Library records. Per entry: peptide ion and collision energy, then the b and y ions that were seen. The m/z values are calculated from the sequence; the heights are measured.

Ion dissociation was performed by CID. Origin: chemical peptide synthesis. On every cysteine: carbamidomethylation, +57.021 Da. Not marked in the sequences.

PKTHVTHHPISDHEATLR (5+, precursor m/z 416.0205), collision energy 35
155.425 = 1 b4+++, 164.105 = 1 b3++, 175.119 = 9 y1, 188.448 = 1 b5+++, 195.129 = 2 y3++
222.131 = 1 b6+++, 226.155 = 2 b2, 230.648 = 1 y4++, 232.634 = 4 b4++, 281.144 = 1 y7+++
282.169 = 6 b5++, 288.203 = 6 y2, 295.169 = 1 y5++, 310.154 = 1 y8+++, 313.503 = 9 b8+++
327.203 = 2 b3, 332.692 = 1 b6++, 345.854 = 2 b9+++, 363.698 = 7 y6++, 380.200 = 100 y10+++
383.549 = 10 b10+++, 389.251 = 15 y3, 401.222 = 77 b7++, 421.212 = 2 y7++, 425.886 = 7 y11+++
450.902 = 13 b12+++, 460.288 = 32 y4, 464.728 = 23 y8++, 469.751 = 50 b8++, 471.573 = 6 y12+++
496.588 = 19 b13+++, 505.255 = 16 y13+++, 518.278 = 2 b9++, 521.270 = 10 y9++, 538.278 = 9 y14+++
539.602 = 3 b14+++, 563.281 = 3 b15+++, 569.796 = 25 y10++, 574.820 = 2 b10++, 589.330 = 11 y5
617.647 = 2 y16+++, 618.336 = 1 b11++, 638.326 = 4 y11++, 660.345 = 1 y17+++, 664.378 = 1 b6
675.849 = 5 b12++, 706.855 = 1 y12++, 726.389 = 1 y6, 744.379 = 1 b13++, 757.379 = 1 y13++
801.437 = 2 b7, 808.900 = 1 b14++, 841.416 = 1 y7, 844.419 = 1 b15++, 894.942 = 1 b16++
928.448 = 1 y8, 938.495 = 1 b8, 1041.532 = 1 y9, 1138.585 = 1 y10

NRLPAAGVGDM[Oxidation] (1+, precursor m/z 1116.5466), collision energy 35
384.235 = 1 b3, 437.170 = 1 y4, 481.288 = 1 b4, 494.192 = 1 y5, 552.325 = 1 b5
565.229 = 1 y6, 623.362 = 1 b6, 680.384 = 1 b7, 733.319 = 2 y8, 779.452 = 1 b8
836.474 = 1 b9, 846.403 = 1 y9, 951.501 = 100 b10, 1002.504 = 1 y10

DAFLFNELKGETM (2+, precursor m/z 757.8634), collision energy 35
251.106 = 28 y2, 334.140 = 11 b3, 380.149 = 1 y3, 437.170 = 6 y4, 447.224 = 9 b4
461.221 = 1 y8++, 539.782 = 2 b9++, 565.265 = 22 y5, 568.293 = 3 b10++, 591.297 = 3 y10++
594.292 = 12 b5, 632.814 = 9 b11++, 664.831 = 11 y11++, 678.349 = 12 y6, 683.338 = 78 b12++
700.350 = 4 y12++, 708.335 = 8 b6, 807.392 = 7 y7, 837.378 = 9 b7, 921.435 = 20 y8
950.462 = 25 b8, 1068.503 = 23 y9, 1078.557 = 30 b9, 1135.578 = 4 b10, 1181.587 = 9 y10
1264.621 = 100 b11, 1328.656 = 1 y11, 1365.668 = 8 b12

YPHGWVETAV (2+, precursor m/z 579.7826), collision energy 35
189.123 = 4 y2, 261.123 = 1 b2, 290.171 = 4 y3, 321.145 = 1 b5++, 370.679 = 1 b6++
398.182 = 2 b3, 419.214 = 5 y4, 435.201 = 4 b7++, 455.204 = 1 b4, 485.725 = 9 b8++
498.251 = 11 y9++, 518.282 = 3 y5, 521.243 = 100 b9++, 641.283 = 6 b5, 704.361 = 1 y6
740.352 = 10 b6, 761.383 = 1 y7, 869.394 = 16 b7, 898.442 = 1 y8, 970.442 = 15 b8
995.495 = 1 y9, 1041.479 = 16 b9

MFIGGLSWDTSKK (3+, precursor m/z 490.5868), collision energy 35
147.113 = 1 y1, 232.147 = 1 y4++, 275.208 = 1 y2, 279.116 = 11 b2, 289.661 = 1 y5++
362.240 = 1 y3, 382.701 = 1 y6++, 392.200 = 2 b3, 426.217 = 1 y7++, 449.222 = 1 b4
463.287 = 1 y4, 506.243 = 1 b5, 511.269 = 2 y9++, 539.780 = 19 y10++, 578.314 = 1 y5
596.322 = 100 y11++, 619.327 = 1 b6, 662.324 = 1 b12++, 669.856 = 59 y12++, 706.359 = 1 b7
764.394 = 1 y6, 851.426 = 1 y7, 892.439 = 1 b8, 1007.466 = 1 b9, 1021.531 = 1 y9
1078.553 = 1 y10, 1108.513 = 1 b10, 1195.545 = 1 b11

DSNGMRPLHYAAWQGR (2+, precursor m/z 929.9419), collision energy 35
317.109 = 1 b3, 360.199 = 2 y3, 374.131 = 2 b4, 494.741 = 2 y8++, 504.738 = 3 b9++
505.171 = 4 b5, 546.278 = 17 y4, 586.269 = 6 b10++, 599.809 = 5 y10++, 617.315 = 9 y5
621.788 = 15 b11++, 657.306 = 20 b12++, 661.272 = 31 b6, 677.860 = 6 y11++, 688.353 = 17 y6
750.346 = 12 b13++, 758.325 = 2 b7, 814.375 = 19 b14++, 828.912 = 7 y14++, 842.886 = 16 b15++
851.416 = 32 y7, 871.409 = 9 b8, 988.475 = 19 y8, 1008.468 = 14 b9, 1101.559 = 2 y9
1171.531 = 12 b10, 1198.612 = 100 y10, 1242.568 = 11 b11, 1313.606 = 14 b12, 1499.685 = 9 b13
1627.743 = 3 b14, 1656.818 = 1 y14, 1684.765 = 10 b15

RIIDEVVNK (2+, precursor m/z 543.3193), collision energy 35
230.150 = 1 y4++, 261.156 = 33 y2, 270.192 = 5 b2, 294.671 = 2 y5++, 314.177 = 8 b5++
352.185 = 3 y6++, 360.224 = 17 y3, 383.277 = 8 b3, 413.245 = 6 b7++, 459.293 = 24 y4
465.269 = 6 y8++, 470.267 = 4 b8++, 498.303 = 79 b4, 588.335 = 47 y5, 627.346 = 34 b5
703.362 = 5 y6, 726.414 = 45 b6, 816.446 = 2 y7, 825.483 = 100 b7, 929.530 = 3 y8
939.526 = 38 b8

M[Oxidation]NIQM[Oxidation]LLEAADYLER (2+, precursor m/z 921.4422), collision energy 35
262.086 = 2 b2, 304.162 = 8 y2, 375.170 = 17 b3, 417.246 = 16 y3, 419.209 = 1 y7++
503.228 = 7 b4, 540.272 = 1 y9++, 580.309 = 35 y4, 650.264 = 11 b5, 670.332 = 1 y11++
695.336 = 64 y5, 734.361 = 7 y12++, 763.348 = 17 b6, 766.373 = 65 y6, 837.410 = 92 y7
876.432 = 34 b7, 966.453 = 100 y8, 1005.474 = 35 b8, 1076.511 = 33 b9, 1079.537 = 66 y9
1147.549 = 33 b10, 1192.621 = 35 y10, 1262.576 = 16 b11, 1339.656 = 36 y11, 1425.639 = 14 b12
1467.715 = 54 y12, 1538.723 = 10 b13, 1580.799 = 12 y13, 1667.766 = 9 b14, 1694.842 = 1 y14

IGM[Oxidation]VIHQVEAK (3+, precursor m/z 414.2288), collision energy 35
147.113 = 1 y1, 171.113 = 2 b2, 218.150 = 11 y2, 318.148 = 2 b3, 334.183 = 2 b6++
347.193 = 1 y3, 356.193 = 4 y6++, 398.213 = 2 b7++, 417.217 = 1 b4, 446.261 = 1 y4
447.747 = 2 b8++, 462.269 = 8 y8++, 512.268 = 10 b9++, 530.301 = 1 b5, 535.787 = 24 y9++
547.787 = 1 b10++, 564.298 = 100 y10++, 574.320 = 2 y5, 667.360 = 1 b6, 711.378 = 1 y6
795.418 = 1 b7, 824.462 = 1 y7, 894.487 = 1 b8, 923.531 = 1 y8, 1023.529 = 1 b9

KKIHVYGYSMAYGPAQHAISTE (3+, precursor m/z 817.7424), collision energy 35
249.108 = 1 y2, 254.174 = 1 b4++, 257.197 = 1 b2, 329.164 = 1 y6++, 336.140 = 4 y3
370.281 = 1 b3, 385.240 = 1 b6++, 428.712 = 1 y8++, 449.224 = 1 y4, 477.238 = 4 y9++
495.282 = 2 b8++, 505.749 = 3 y10++, 507.340 = 1 b4, 520.261 = 2 y5, 587.280 = 4 y11++
604.318 = 5 b10++, 606.409 = 5 b5, 639.837 = 22 b11++, 657.320 = 4 y6, 688.319 = 3 y13++
721.368 = 45 b12++, 731.835 = 2 y14++, 749.879 = 40 b13++, 769.472 = 17 b6, 785.379 = 4 y7
798.406 = 4 b14++, 826.493 = 1 b7, 833.924 = 2 b15++, 841.878 = 1 y16++, 856.416 = 1 y8
897.953 = 6 b16++, 923.409 = 4 y17++, 953.469 = 16 y9, 966.483 = 2 b17++, 972.943 = 1 y18++
989.557 = 3 b8, 1002.001 = 11 b18++, 1010.490 = 23 y10, 1041.473 = 2 y19++, 1058.543 = 100 b19++
1076.589 = 1 b9, 1102.059 = 22 b20++, 1152.583 = 9 b21++, 1162.062 = 6 y21++, 1173.553 = 12 y11
1207.629 = 1 b10, 1244.591 = 3 y12, 1278.666 = 3 b11, 1375.631 = 1 y13, 1441.730 = 3 b12
1462.663 = 1 y14, 1498.751 = 3 b13, 1845.811 = 1 y17

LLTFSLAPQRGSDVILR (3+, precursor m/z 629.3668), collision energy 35
201.147 = 1 y3++, 227.175 = 6 b2, 250.681 = 1 y4++, 288.203 = 1 y2, 328.223 = 4 b3
351.711 = 1 y6++, 401.287 = 1 y3, 458.272 = 3 y8++, 475.292 = 1 b4, 500.355 = 4 y4
522.301 = 1 y9++, 562.324 = 2 b5, 564.332 = 1 b10++, 570.828 = 28 y10++, 592.843 = 1 b11++
606.346 = 30 y11++, 615.382 = 1 y5, 636.359 = 1 b12++, 662.888 = 19 y12++, 675.408 = 5 b6
693.872 = 1 b13++, 706.404 = 21 y13++, 746.445 = 6 b7, 759.436 = 1 y7, 779.939 = 24 y14++
830.462 = 100 y15++, 843.497 = 1 b8, 856.491 = 1 b16++, 887.005 = 3 y16++, 971.556 = 1 b9
1043.596 = 1 y9, 1140.648 = 1 y10

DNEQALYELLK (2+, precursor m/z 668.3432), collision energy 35
230.077 = 13 b2, 260.197 = 13 y2, 333.197 = 1 y5++, 359.120 = 20 b3, 373.281 = 25 y3
425.258 = 1 y7++, 487.178 = 20 b4, 489.287 = 3 y8++, 502.324 = 67 y4, 553.808 = 13 y9++
558.215 = 38 b5, 610.830 = 5 y10++, 665.387 = 1 y5, 671.299 = 1 b6, 778.471 = 82 y6
834.363 = 22 b7, 849.508 = 100 y7, 963.405 = 10 b8, 977.567 = 52 y8, 1076.490 = 14 b9
1106.609 = 27 y9, 1189.573 = 32 b10

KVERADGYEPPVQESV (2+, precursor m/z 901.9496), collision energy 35
334.161 = 1 y3, 357.213 = 1 b3, 460.235 = 1 b8++, 462.219 = 2 y4, 513.314 = 1 b4
561.288 = 1 y5, 573.283 = 1 b10++, 584.352 = 1 b5, 621.809 = 1 b11++, 658.341 = 4 y6
671.344 = 4 b12++, 699.378 = 23 b6, 723.847 = 1 y13++, 735.373 = 10 b13++, 755.393 = 100 y7
756.400 = 47 b7, 788.368 = 1 y14++, 799.894 = 33 b14++, 843.410 = 22 b15++, 884.436 = 8 y8
919.463 = 11 b8, 1048.506 = 96 b9, 1104.521 = 7 y10, 1145.559 = 6 b10, 1219.548 = 1 y11
1242.611 = 1 b11, 1290.585 = 1 y12, 1341.680 = 13 b12, 1446.686 = 1 y13, 1469.738 = 1 b13
1575.729 = 1 y14, 1598.781 = 1 b14, 1674.797 = 1 y15, 1685.813 = 1 b15